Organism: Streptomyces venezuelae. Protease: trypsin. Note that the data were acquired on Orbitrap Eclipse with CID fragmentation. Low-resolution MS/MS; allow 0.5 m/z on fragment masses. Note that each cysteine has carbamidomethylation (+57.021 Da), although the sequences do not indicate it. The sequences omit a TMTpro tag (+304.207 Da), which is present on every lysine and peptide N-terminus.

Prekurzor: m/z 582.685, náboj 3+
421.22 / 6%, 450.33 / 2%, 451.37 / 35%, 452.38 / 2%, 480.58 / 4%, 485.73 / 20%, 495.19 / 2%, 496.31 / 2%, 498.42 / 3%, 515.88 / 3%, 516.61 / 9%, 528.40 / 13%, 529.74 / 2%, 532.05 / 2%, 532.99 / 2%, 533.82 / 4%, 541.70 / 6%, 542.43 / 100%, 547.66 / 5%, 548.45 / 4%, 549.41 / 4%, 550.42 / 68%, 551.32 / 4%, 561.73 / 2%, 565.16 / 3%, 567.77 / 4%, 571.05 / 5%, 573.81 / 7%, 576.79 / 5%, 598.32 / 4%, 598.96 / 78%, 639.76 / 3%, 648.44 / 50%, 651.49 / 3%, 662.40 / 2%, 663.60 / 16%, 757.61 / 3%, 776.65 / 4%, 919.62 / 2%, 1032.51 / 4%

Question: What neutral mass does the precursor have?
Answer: The m/z less the proton mass (1.00728), all multiplied by 3, is 1745.033 Da.

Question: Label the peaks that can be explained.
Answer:
- 451.37: y1 +K
- 550.42: y2 +V
- 663.60: y3 +I
- 776.65: y4 +L
- 421.22: b5++
- 485.73: b6++ +E
- 542.43: b7++ +L
- 598.96: b8++ +I
- 648.44: b9++ +V
- 452.38: y1 13C
- 551.32: y2 13C

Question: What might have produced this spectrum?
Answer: VHNGEELIVK (99%)

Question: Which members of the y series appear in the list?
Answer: y1, y2, y3 and y4.

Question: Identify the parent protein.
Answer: Protease (DEJ46_13375, A0A5P2AP36), residues 549 to 558.